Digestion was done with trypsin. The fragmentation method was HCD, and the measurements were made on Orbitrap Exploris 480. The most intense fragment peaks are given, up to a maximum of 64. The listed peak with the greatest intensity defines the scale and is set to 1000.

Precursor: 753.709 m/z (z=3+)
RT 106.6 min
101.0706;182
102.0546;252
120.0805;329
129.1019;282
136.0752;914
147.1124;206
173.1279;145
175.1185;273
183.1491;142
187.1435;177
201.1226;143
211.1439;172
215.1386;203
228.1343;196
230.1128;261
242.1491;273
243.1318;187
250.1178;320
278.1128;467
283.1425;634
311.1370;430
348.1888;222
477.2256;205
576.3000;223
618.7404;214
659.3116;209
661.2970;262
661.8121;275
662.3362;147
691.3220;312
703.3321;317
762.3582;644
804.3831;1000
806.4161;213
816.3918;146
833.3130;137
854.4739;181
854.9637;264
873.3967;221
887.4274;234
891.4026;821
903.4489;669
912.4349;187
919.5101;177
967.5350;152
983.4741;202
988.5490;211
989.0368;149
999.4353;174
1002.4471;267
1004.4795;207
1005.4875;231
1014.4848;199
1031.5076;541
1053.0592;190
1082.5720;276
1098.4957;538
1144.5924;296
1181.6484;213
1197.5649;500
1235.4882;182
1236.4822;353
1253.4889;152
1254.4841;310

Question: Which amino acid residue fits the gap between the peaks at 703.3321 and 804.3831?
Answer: Spacing 101.0510 -> threonine (T), residue mass 101.0477.

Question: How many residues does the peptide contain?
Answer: 20 amino acid residues.

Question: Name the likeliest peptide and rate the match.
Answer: NYNPAVVDEILQVTNDDAIR (prob. 99%)

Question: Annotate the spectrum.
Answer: y1 175.1185, y6 703.3321, y7 804.3831, y8 903.4489, y9 1031.5076, y10 1144.5924, b2 278.1128, b6 659.3116, b9 1002.4471, y9-NH3 1014.4848, b10-NH3 1098.4957, a2 250.1178, imm Q 101.0706, imm E 102.0546, imm Y 136.0752
Likely interfering peptide: YDTMHGQFDGTIEADVENSK, charge 3, m/z 753.00; its peaks: y1 147.1124, y3 348.1888, y4 477.2256, y5 576.3000, y6 691.3220, y7 762.3582, y8 891.4026, y9 1004.4795, b11 1253.4889